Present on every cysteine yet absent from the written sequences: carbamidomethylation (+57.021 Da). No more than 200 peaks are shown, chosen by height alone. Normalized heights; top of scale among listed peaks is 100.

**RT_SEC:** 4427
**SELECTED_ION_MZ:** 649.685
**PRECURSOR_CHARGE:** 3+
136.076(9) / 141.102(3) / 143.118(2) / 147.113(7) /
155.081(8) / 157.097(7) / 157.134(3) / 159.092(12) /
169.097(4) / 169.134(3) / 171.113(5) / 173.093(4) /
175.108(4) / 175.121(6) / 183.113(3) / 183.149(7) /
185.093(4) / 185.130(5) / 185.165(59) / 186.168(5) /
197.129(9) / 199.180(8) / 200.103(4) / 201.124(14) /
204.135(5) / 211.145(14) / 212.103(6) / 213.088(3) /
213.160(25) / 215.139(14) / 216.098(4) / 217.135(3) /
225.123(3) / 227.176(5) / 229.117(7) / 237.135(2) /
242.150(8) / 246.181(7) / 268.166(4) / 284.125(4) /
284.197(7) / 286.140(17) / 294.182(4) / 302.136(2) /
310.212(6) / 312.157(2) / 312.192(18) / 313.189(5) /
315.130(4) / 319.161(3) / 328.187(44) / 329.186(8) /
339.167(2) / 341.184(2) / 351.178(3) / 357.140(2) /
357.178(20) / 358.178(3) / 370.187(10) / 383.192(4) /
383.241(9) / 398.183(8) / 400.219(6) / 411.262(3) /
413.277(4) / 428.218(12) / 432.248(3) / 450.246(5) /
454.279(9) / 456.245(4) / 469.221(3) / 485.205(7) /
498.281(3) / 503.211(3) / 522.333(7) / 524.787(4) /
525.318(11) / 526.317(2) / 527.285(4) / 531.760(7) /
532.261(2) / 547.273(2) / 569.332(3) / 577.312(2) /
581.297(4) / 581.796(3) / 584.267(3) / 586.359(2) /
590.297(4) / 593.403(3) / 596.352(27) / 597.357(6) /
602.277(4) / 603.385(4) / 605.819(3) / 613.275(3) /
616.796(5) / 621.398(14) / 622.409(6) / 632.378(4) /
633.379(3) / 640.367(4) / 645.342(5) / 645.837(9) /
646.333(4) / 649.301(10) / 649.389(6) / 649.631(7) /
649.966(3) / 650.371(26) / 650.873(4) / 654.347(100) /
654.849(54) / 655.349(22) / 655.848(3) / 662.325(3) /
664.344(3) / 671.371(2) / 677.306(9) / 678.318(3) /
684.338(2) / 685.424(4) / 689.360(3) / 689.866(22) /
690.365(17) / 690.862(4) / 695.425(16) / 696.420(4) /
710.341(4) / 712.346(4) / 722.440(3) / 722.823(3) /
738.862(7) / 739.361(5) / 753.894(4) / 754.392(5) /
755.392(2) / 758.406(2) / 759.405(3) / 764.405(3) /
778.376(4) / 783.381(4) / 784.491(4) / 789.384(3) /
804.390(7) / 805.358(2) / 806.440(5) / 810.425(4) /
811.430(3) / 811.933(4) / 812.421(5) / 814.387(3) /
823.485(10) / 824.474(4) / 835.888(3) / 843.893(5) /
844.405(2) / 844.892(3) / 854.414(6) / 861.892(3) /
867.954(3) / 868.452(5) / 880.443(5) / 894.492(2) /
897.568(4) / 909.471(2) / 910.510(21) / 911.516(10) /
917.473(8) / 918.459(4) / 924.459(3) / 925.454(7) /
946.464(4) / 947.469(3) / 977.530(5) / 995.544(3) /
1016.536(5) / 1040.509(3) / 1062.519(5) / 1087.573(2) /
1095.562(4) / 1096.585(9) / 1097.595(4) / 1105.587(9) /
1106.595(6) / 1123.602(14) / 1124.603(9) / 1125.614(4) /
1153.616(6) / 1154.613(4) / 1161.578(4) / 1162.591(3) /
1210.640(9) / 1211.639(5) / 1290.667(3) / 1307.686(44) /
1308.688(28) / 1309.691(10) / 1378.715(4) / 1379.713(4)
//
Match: IVDLGAAPGGWSQVAAAHVK (99%)
Mods: none
Explained intensity: 56%
Backbone bonds with an ion: 18 of 19
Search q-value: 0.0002
Protein match: Ribosomal RNA large subunit methyltransferase E (rlmE, A0ABX6EI63)
Protein positions: 72-91
Observed mass: 1946.033 Da
Order not shown by the fragments: G5-A6
Annotation:
654.347 → y13^2
185.165 → a2
654.849 → y13^2 13C
1307.686 → y13
328.187 → b3
1308.688 → y13 13C
596.352 → y6
213.160 → b2
689.866 → y14^2
655.349 → y13^2 13C2
910.510 → y9
357.178 → DLGA internal
690.365 → y14^2 13C
286.140 → DLG internal
695.425 → y7
201.124 → DL-CO internal
159.092 → imm W
525.318 → y5
1309.691 → y13 13C2
823.485 → y8
911.516 → y9 13C
1096.585 → y10
1210.640 → y12
454.279 → y4
645.837 → y13-NH3^2
383.241 → y3
917.473 → y19^2
242.150 → LGA internal
155.081 → PG internal
398.183 → PGGW internal
229.117 → DL internal
147.113 → y1
246.181 → y2
1153.616 → y11
212.103 → PGG internal
597.357 → y6 13C
313.189 → LGAA internal
171.113 → LG internal
645.342 → y13-H2O^2
1211.639 → y12 13C
186.168 → a2 13C
754.392 → y16^2 13C
868.452 → y18^2 13C
753.894 → y16^2
690.862 → y14^2 13C2
640.367 → b7
216.098 → SQ internal
200.103 → GAA internal
1378.715 → y14
169.097 → AP internal
1379.713 → y14 13C
1097.595 → y10 13C
1154.613 → y11 13C
646.333 → y13-NH3^2 13C
655.848 → y13^2 13C3
613.275 → PGGWSQ internal
605.819 → y12^2
569.332 → b6
867.954 → y18^2
1290.667 → y13-NH3
141.102 → AP-CO internal
351.178 → AAAH internal
358.178 → DLGA internal 13C
237.135 → HV internal
143.118 → LG-CO internal
526.317 → y5 13C
577.312 → y11^2
Probably mixed in: EIETPFHNTGLYDLDGK (3+), giving y2 204.135, y3 319.161, y4 432.248, y5 547.273, y6 710.341, y8 880.443

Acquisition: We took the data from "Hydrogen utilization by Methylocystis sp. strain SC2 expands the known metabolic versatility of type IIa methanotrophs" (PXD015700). Organism: Methylocystis hydrogenophila. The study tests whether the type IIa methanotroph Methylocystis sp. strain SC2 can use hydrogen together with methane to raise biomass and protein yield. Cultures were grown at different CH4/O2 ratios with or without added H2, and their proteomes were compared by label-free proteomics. The sample: strain: SC2; material: cells. For digestion, trypsin was used. Analysis was carried out on Q Exactive.